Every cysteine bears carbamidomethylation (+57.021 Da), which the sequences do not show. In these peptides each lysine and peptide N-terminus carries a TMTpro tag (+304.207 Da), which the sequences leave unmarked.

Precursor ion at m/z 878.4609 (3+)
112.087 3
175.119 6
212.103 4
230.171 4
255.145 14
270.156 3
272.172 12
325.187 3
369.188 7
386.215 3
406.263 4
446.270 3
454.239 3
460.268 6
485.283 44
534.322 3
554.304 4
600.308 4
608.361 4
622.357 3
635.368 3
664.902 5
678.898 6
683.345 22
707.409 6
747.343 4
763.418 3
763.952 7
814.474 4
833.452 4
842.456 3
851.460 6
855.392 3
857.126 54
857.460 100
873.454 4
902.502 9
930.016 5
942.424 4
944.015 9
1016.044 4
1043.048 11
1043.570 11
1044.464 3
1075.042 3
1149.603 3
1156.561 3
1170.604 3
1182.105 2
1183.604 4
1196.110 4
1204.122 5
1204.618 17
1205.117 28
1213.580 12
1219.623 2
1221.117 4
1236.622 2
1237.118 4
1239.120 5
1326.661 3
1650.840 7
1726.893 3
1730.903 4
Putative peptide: TQTQRPNLIGLTSGDM(ox)DVNPR 99%
Mods: oxidation on M16
Precursor error: +1.7 ppm
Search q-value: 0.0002
Taxon: Homo sapiens
Measured neutral mass: 2632.361 Da
Residues whose order the peaks leave open: P6-L8, S13-D15
Marked peaks:
- 857.460: p-CH4SO 3+ isotope
- 857.126: p-CH4SO 3+
- 485.283: y4
- 683.345: y6-CH4SO
- 255.145: y2-NH3
- 272.172: y2
- 1213.580: y12-CH4SO
- 944.015: b15 2+
- 902.502: b5-NH3
- 1650.840: y16-CH4SO
- 763.952: b11 2+
- 369.188: y3-NH3
- 175.119: y1
- 460.268: b5 2+
- 707.409: b10 2+
- 678.898: b9 2+
- 1221.117: b20-H2O 2+
- 747.343: y6
- 814.474: b12 2+
- 942.424: y9-CH4SO
- 600.308: y5
- 406.263: b1
- 622.357: b8 2+
- 386.215: y3
- 112.087: Imm-R-NH3
- 1075.042: b17 2+
- 1326.661: y13-CH4SO
- 1156.561: y11-CH4SO
- 635.368: b3
- 855.392: y8-CH4SO
- 325.187: int. PNL
- 763.418: b4
- 534.322: b2

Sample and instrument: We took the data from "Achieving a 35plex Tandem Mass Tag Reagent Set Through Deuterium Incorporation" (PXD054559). The material is from Homo sapiens. Sample details: material: cells. Peptides were produced with trypsin as the protease. Precursors were fragmented using HCD.